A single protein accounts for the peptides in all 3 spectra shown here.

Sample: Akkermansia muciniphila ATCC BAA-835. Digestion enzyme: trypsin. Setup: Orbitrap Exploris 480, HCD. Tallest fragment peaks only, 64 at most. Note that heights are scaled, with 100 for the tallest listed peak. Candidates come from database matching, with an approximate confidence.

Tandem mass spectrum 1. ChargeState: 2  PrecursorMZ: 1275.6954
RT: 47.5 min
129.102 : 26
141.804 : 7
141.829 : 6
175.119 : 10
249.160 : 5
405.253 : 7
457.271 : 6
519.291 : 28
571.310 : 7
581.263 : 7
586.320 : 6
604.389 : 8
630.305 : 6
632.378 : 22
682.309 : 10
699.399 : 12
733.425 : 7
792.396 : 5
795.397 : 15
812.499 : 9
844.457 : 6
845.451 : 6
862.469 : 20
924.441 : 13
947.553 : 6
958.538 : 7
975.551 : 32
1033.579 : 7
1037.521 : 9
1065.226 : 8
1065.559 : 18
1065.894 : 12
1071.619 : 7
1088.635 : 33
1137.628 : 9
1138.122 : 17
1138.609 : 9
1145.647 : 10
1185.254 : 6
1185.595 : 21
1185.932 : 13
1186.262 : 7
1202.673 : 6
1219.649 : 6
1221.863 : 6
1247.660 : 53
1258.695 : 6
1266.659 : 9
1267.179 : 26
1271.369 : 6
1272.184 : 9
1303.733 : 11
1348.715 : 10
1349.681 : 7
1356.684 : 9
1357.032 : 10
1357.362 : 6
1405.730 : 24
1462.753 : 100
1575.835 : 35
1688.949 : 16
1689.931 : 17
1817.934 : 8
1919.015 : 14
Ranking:
#1 IYKNITELIGGTPLLELTNYER	99%
Peak labels: y1 175.119, y4 581.263, y5 682.309, y6 795.397, y7 924.441, y8 1037.521, y10 1247.660, y11 1348.715, y12 1405.730, y13 1462.753, y14 1575.835, y15 1688.949, y16 1817.934, y17 1919.015, y20++ 1137.628, b3 405.253, b4 519.291, b5 632.378, b6 733.425, b7 862.469, b8 975.551, b9 1088.635, b10 1145.647, b11 1202.673, b12 1303.733, b7-H2O 844.457, b7-NH3 845.451, b8-NH3 958.538, b9-NH3 1071.619, b19-H2O++ 1033.579, a2 249.160, a8 947.553, precursor-NH3++ 1267.179, y20++ isotope 1138.122

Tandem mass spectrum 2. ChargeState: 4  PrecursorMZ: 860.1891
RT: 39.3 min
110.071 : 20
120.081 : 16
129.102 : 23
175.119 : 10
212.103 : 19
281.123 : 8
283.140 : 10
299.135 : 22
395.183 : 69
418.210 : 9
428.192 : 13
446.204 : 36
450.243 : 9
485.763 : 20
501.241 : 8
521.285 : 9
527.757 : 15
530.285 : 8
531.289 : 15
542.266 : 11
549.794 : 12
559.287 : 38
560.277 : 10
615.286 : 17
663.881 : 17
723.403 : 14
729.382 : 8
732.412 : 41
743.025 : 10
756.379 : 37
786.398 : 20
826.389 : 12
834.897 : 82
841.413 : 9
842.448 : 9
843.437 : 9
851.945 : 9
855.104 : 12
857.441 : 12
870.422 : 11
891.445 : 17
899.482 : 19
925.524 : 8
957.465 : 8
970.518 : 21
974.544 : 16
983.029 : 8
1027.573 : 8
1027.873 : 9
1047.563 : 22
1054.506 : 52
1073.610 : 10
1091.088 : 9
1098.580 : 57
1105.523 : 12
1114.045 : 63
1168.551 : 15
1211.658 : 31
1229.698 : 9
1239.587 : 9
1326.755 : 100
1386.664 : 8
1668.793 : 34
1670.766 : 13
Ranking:
#1 GAISKAEELAAGLPNSFIPGQFANPSNPEAHFR	99%
Peak labels: y1 175.119, y4 530.285, y6 756.379, y7 870.422, y8 957.465, y9 1054.506, y9++ 527.757, y10 1168.551, y11 1239.587, y12 1386.664, y15 1668.793, y15++ 834.897, y16++ 891.445, y20++ 1114.045, y20+++ 743.025, b8 786.398, b9 899.482, b9++ 450.243, b10 970.518, b10++ 485.763, b11++ 521.285, b12 1098.580, b12++ 549.794, b13 1211.658, y15-NH3++ 826.389, y20-NH3++ 1105.523, internal PN 212.103, internal PNS-H2O 281.123, internal PGQ 283.140, internal PNS 299.135, internal PNSF 446.204, internal PNSFI 559.287, internal PGQFAN 615.286, imm. H 110.071, imm. F 120.081
Further peaks fit a co-eluting peptide: AWHPGVVGIVASQLMR (2+), giving b3 395.183, y9 974.544, y10 1073.610, y12 1229.698, y13 1326.755

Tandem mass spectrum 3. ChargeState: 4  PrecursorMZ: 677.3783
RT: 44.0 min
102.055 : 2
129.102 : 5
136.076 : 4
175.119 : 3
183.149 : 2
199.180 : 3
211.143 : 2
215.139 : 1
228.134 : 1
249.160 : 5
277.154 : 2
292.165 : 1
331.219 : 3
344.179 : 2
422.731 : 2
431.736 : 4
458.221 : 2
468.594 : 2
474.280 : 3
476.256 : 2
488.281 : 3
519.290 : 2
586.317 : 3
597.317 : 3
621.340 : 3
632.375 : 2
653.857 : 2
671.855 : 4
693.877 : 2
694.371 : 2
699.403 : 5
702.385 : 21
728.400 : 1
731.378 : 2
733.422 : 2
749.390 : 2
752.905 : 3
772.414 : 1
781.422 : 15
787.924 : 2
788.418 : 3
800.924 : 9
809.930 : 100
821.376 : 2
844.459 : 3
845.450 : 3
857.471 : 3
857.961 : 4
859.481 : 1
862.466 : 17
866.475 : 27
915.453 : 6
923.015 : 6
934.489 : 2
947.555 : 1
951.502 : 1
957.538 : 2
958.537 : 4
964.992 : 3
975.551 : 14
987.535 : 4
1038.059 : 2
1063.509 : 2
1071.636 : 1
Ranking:
#1 IYKNITELIGGTPLLELTNYERR	99%
Peak labels: y1 175.119, y2 331.219, y7 951.502, y7++ 476.256, y9++ 597.317, y10++ 653.857, y11++ 702.385, y11+++ 468.594, y12++ 752.905, y13++ 781.422, y14++ 809.930, y15++ 866.475, y16++ 923.015, y17++ 987.535, y18++ 1038.059, b2 277.154, b4 519.290, b5 632.375, b6 733.422, b7 862.466, b7++ 431.736, b8 975.551, b8++ 488.281, y8-NH3 1063.509, y11-NH3++ 693.877, y13-H2O++ 772.414, y14-H2O++ 800.924, y15-H2O++ 857.471, y15-NH3++ 857.961, b7-H2O 844.459, b7-NH3 845.450, b7-H2O++ 422.731, b8-H2O 957.538, b8-NH3 958.537, a2 249.160, a8 947.555, internal PL-CO 183.149, internal PL 211.143, internal IT 215.139, internal NI 228.134, internal YK 292.165, internal ITE 344.179, internal NITE 458.221, imm. E 102.055, imm. Y 136.076

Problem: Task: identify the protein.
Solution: Cysteine synthase (Amuc_2014, B2UP53).

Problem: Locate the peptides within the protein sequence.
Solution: IYKNITELIGGTPLLELTNYER (3-24), IYKNITELIGGTPLLELTNYERR (3-25), GAISKAEELAAGLPNSFIPGQFANPSNPEAHFR (126-158).

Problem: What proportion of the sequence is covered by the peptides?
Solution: Of 309 residues, they cover 56 (18%).